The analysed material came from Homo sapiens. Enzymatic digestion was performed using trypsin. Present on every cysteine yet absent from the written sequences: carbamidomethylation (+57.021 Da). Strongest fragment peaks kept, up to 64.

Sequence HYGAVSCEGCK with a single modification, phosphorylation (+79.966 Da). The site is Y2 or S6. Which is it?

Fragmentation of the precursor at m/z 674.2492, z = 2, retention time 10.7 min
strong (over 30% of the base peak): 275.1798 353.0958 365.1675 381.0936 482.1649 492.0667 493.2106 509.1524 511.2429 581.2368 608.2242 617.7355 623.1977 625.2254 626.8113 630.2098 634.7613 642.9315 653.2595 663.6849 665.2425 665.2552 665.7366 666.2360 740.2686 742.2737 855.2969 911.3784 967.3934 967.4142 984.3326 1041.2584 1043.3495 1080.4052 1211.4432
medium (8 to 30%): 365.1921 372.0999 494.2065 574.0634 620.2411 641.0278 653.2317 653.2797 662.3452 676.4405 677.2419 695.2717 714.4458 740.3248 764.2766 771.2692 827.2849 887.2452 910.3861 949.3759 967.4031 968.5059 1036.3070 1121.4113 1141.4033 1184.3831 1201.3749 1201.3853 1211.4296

There is a fit between b4 at 509.1524, b5 at 608.2242 and y6 at 740.2686 and Y2, and none between b4 at 509.1524, b5 at 608.2242 and y6 at 740.2686 and S6. Y2 carries the modification: HY[Phospho]GAVSCEGCK.

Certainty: confident, 99%
Interpreted peaks: 493.2106 y4 | 653.2317 y5 | 740.2686 y6 | 910.3861 y8 | 967.3934 y9 | 381.0936 b2 | 509.1524 b4 | 608.2242 b5 | 855.2969 b7 | 984.3326 b8 | 1201.3853 b10 | 949.3759 y9-H2O | 677.2419 b6-H2O | 353.0958 a2 | 665.2425 p-H2O^2 | 665.7366 p-NH3^2 | 666.2360 p-NH3^2 13C